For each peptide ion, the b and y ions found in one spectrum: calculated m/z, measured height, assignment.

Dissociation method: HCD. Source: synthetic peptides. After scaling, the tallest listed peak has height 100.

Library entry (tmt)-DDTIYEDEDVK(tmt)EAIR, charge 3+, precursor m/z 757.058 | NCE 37
472.808; 100.0 = y6(2+)
175.119; 83.0 = y1
460.224; 79.0 = b2
594.843; 65.0 = y8(2+)
674.356; 58.0 = b4
561.272; 56.0 = b3
359.240; 40.0 = y3
345.197; 32.0 = b1
1081.489; 22.0 = b7
837.419; 20.0 = b5
530.322; 18.0 = y7(2+)
652.356; 15.0 = y9(2+)
1325.558; 15.0 = b9
955.967; 14.0 = b12(2+)
798.409; 12.0 = y11(2+)
905.475; 12.0 = y13(2+)
1048.028; 12.0 = b14(2+)
966.462; 11.0 = b6
488.283; 10.0 = y4
991.486; 9.0 = b13(2+)
288.203; 8.0 = y2
944.609; 8.0 = y6
891.446; 7.0 = b11(2+)
962.989; 7.0 = y14(2+)
1595.811; 7.0 = y11
423.274; 6.0 = y5(2+)
845.541; 5.0 = y5
854.951; 5.0 = y12(2+)
1303.706; 5.0 = y9
716.878; 4.0 = y10(2+)
1188.679; 4.0 = y8
1432.748; 4.0 = y10
1059.636; 3.0 = y7
1210.531; 3.0 = b8
1424.627; 3.0 = b10

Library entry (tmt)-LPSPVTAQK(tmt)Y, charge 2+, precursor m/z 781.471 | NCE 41
343.254; 100.0 = b1
1219.688; 72.0 = y9
839.482; 63.0 = y5
1035.604; 48.0 = y7
738.435; 41.0 = y4
539.339; 40.0 = y2
667.398; 38.0 = y3
527.339; 20.0 = b3
1122.636; 15.0 = y8
938.551; 13.0 = y6
723.460; 10.0 = b5
824.508; 9.0 = b6
440.307; 8.0 = b2
895.545; 8.0 = b7
1023.604; 7.0 = b8
518.305; 4.0 = y7(2+)
610.348; 2.0 = y9(2+)
690.934; 2.0 = b9(2+)

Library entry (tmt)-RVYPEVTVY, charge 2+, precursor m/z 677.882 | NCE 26
537.811; 100.0 = b7(2+)
587.345; 97.0 = b8(2+)
1074.615; 40.0 = b7
973.567; 23.0 = b6
487.287; 17.0 = b6(2+)
874.498; 16.0 = b5
437.753; 15.0 = b5(2+)
281.150; 10.0 = y2
1173.683; 10.0 = b8
182.081; 9.0 = y1
648.403; 9.0 = b3
707.361; 3.0 = y6
382.197; 2.0 = y3
386.271; 2.0 = b1
485.340; 2.0 = b2
870.424; 1.0 = y7

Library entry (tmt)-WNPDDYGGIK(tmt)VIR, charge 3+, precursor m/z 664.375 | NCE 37
567.863; 100.0 = y8(2+)
857.399; 61.0 = b5
530.292; 56.0 = b2
175.119; 51.0 = y1
625.377; 37.0 = y9(2+)
731.417; 33.0 = y11(2+)
416.250; 30.0 = b1
742.372; 23.0 = b4
788.438; 23.0 = y12(2+)
802.927; 16.0 = b10(2+)
909.004; 13.0 = b12(2+)
1461.826; 12.0 = y11
971.656; 10.0 = y7
852.461; 8.0 = b11(2+)
1134.720; 8.0 = y8
486.332; 7.0 = y7(2+)
288.203; 6.0 = y2
387.271; 6.0 = y3
1249.747; 6.0 = y9
457.821; 5.0 = y6(2+)
744.529; 4.0 = y4
914.635; 4.0 = y6
372.768; 3.0 = y4(2+)
682.890; 3.0 = y10(2+)
1020.462; 3.0 = b6
1575.869; 3.0 = y12
627.345; 2.0 = b3
1077.484; 2.0 = b7
1247.589; 2.0 = b9
1364.774; 2.0 = y10
1604.847; 2.0 = b10

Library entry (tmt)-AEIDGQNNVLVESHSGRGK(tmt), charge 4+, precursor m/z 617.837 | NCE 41
649.873; 100.0 = y10(2+)
593.331; 66.0 = y9(2+)
658.361; 55.0 = b4
430.250; 44.0 = b2
543.796; 35.0 = y8(2+)
543.334; 34.0 = b3
479.275; 33.0 = y7(2+)
843.441; 19.0 = b6
715.382; 18.0 = b5
699.407; 16.0 = y11(2+)
433.297; 10.0 = y2
301.207; 8.0 = b1
435.759; 8.0 = y6(2+)
756.428; 8.0 = y12(2+)
957.484; 8.0 = b7
376.276; 6.0 = y1
733.452; 5.0 = y5
1071.527; 5.0 = b8
367.230; 4.0 = y5(2+)
1086.585; 3.0 = y8
323.714; 2.0 = y4(2+)
585.322; 2.0 = y14(3+)
813.450; 2.0 = y13(2+)
940.471; 2.0 = b16(2+)
870.511; 1.0 = y6
1185.654; 1.0 = y9

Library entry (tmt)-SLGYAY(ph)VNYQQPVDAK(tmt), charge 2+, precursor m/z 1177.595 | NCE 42
447.313; 100.0 = y2
317.202; 65.0 = b1
487.308; 56.0 = b3
721.408; 55.0 = b5
650.371; 49.0 = b4
758.461; 46.0 = y5
376.276; 43.0 = y1
430.286; 33.0 = b2
562.340; 26.0 = y3
964.438; 21.0 = b6
1177.549; 9.0 = b8
1063.506; 5.0 = b7
661.408; 3.0 = y4
886.520; 3.0 = y6
1014.578; 1.0 = y7
1291.684; 1.0 = y9
1340.613; 1.0 = b9
1468.671; 1.0 = b10

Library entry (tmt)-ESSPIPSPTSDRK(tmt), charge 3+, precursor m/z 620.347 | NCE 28
266.692; 100.0 = y2(2+)
558.814; 67.6 = y8(2+)
743.414; 45.9 = b5
533.277; 36.5 = b3
663.883; 36.5 = y10(2+)
615.356; 33.8 = y9(2+)
750.915; 29.7 = y12(2+)
359.213; 25.7 = b1
466.772; 13.5 = y6(2+)
376.276; 12.2 = y1
446.245; 10.8 = b2
1116.621; 9.5 = y8
1327.658; 9.5 = b11
927.498; 6.8 = b7
742.383; 5.4 = b12(2+)
932.536; 4.1 = y6

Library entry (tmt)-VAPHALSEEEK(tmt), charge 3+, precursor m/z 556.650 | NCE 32
317.697; 100.0 = b4(2+)
353.216; 86.0 = b5(2+)
850.436; 50.0 = y5
634.361; 27.0 = y3
376.276; 22.0 = y1
963.520; 21.0 = y6
400.276; 19.0 = b2
497.328; 19.0 = b3
763.404; 17.0 = y4
409.758; 16.0 = b6(2+)
505.318; 16.0 = y2
1034.557; 11.0 = y7
453.274; 10.0 = b7(2+)
482.263; 7.0 = y6(2+)
517.795; 6.0 = b8(2+)
582.317; 4.0 = b9(2+)
705.424; 4.0 = b5
646.838; 3.0 = b10(2+)
329.239; 2.0 = b1
818.509; 2.0 = b6

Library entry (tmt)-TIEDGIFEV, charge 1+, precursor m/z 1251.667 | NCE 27
688.371; 100.0 = b4
858.477; 85.0 = b6
1134.588; 57.0 = b8
1005.545; 44.0 = b7
745.393; 26.0 = b5
573.345; 24.0 = b3
444.302; 22.0 = b2
331.218; 11.0 = b1
808.372; 1.0 = y7
921.456; 1.0 = y8

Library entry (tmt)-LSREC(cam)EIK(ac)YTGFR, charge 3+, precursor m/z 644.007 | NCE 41
175.119; 100.0 = y1
644.350; 100.0 = b8(2+)
643.320; 51.0 = y5
502.755; 46.0 = b6(2+)
813.425; 42.0 = y6
480.257; 38.0 = y4
379.209; 30.0 = y3
343.254; 26.0 = b1
559.297; 24.0 = b7(2+)
926.509; 19.0 = y7
293.697; 17.0 = b3(2+)
430.286; 15.0 = b2
725.882; 13.0 = b9(2+)
1117.587; 13.0 = b7
1055.552; 11.0 = y8
322.187; 9.0 = y2
438.234; 9.0 = b5(2+)
1004.503; 9.0 = b6
1215.583; 9.0 = y9
358.219; 8.0 = b4(2+)
804.916; 7.0 = b11(2+)
794.383; 5.0 = y12(2+)
1344.625; 5.0 = y10
407.216; 3.0 = y6(2+)
715.430; 3.0 = b4
776.406; 3.0 = b10(2+)

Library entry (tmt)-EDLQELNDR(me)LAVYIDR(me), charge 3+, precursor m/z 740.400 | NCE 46
189.135; 100.0 = y1
474.240; 58.0 = b2
587.324; 19.0 = b3
715.382; 15.0 = b4
359.213; 14.0 = b1
844.425; 11.0 = b5
750.414; 9.0 = y6
580.309; 7.0 = y4
304.162; 6.0 = y2
679.377; 6.0 = y5
863.499; 6.0 = y7
517.311; 5.0 = y8(2+)
417.246; 4.0 = y3
688.388; 3.0 = y11(2+)
770.912; 2.0 = b11(2+)
957.509; 2.0 = b6
958.520; 2.0 = b14(2+)
1186.579; 2.0 = b8
678.852; 1.0 = b9(2+)
735.393; 1.0 = b10(2+)
820.446; 1.0 = b12(2+)
873.481; 1.0 = y14(2+)

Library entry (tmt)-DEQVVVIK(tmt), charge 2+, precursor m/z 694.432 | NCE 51
602.298; 100.0 = b3
474.240; 69.0 = b2
345.197; 65.0 = b1
701.367; 30.0 = b4
376.276; 21.0 = y1
489.360; 10.0 = y2
800.435; 8.0 = b5
588.428; 4.0 = y3
687.497; 2.0 = y4

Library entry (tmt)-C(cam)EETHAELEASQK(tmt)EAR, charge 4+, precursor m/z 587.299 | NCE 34
730.899; 100.0 = y11(2+)
443.700; 98.0 = b5(2+)
695.380; 68.0 = y10(2+)
543.740; 62.0 = b7(2+)
246.156; 54.0 = y2
630.859; 54.0 = y9(2+)
533.288; 48.0 = y12(3+)
479.219; 45.0 = b6(2+)
574.317; 45.0 = y8(2+)
566.971; 44.0 = y13(3+)
749.334; 43.0 = b4
648.286; 41.0 = b3
509.796; 36.0 = y7(2+)
175.119; 16.0 = y1
600.282; 16.0 = b8(2+)
519.243; 15.0 = b2
664.803; 11.0 = b9(2+)
701.014; 10.0 = b14(3+)
474.277; 9.0 = y6(2+)
799.428; 7.0 = y12(2+)
390.201; 5.0 = b1
658.000; 4.0 = b13(3+)
700.322; 4.0 = b10(2+)
724.693; 3.0 = b15(3+)
430.761; 2.0 = y5(2+)
886.393; 2.0 = b5
366.732; 1.0 = y4(2+)
652.999; 1.0 = y15(3+)
849.952; 1.0 = y13(2+)